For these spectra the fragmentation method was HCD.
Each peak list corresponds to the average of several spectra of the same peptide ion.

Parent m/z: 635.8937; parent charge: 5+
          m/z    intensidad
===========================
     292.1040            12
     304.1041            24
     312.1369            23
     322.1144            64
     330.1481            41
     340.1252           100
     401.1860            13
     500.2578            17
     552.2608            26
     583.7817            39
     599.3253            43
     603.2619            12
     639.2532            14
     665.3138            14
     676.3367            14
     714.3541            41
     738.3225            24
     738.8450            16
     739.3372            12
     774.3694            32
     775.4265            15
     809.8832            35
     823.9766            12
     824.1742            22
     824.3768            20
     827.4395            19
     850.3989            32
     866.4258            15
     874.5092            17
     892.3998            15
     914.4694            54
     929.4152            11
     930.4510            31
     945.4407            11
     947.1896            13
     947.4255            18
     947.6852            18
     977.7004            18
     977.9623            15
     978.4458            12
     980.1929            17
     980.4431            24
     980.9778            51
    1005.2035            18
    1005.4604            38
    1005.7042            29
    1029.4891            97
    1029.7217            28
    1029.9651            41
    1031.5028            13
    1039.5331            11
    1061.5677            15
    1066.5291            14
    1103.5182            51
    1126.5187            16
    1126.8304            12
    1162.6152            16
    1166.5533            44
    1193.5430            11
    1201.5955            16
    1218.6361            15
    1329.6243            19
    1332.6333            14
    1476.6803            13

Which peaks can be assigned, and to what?
500.2578: y4, 599.3253: y5 +V, 714.3541: y6 +D, 827.4395: y7 +L, 914.4694: y8 +S, 1029.4891: y9 +D, 1166.5533: y10 +H, 583.7817: y10^2+, 1329.6243: y11 +Y, 665.3138: y11^2+, 1476.6803: y12 +F, 738.8450: y12^2+, 774.3694: y13^2+ +A, 809.8832: y14^2+ +A, 866.4258: y15^2+ +L, 930.4510: y17^2+ +GA, 980.9778: y18^2+ +T, 340.1252: b3 +DSH, 639.2532: b6 +PMA, 738.3225: b7 +V, 1005.4604: b19^2+, 322.1144: b3-H2O, 739.3372: y12^2+ M+1

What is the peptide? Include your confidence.
DSHPMAVM(ox)C(cam)GITGALAAFYHDSLDVNNPR
How sure: 0.99

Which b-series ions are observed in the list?
b3, b6, b7 and b19.

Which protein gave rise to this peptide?
Citrate synthase (gltA, P0ABH7), residues 128 to 156.

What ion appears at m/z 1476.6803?
The peak at m/z 1476.6803 belongs to y12, i.e. the last 12 residues (FYHDSLDVNNPR), charge 1+.

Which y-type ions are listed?
y4, y5, y6, y7, y8, y9, y10, y11, y12, y13, y14, y15, y17 and y18.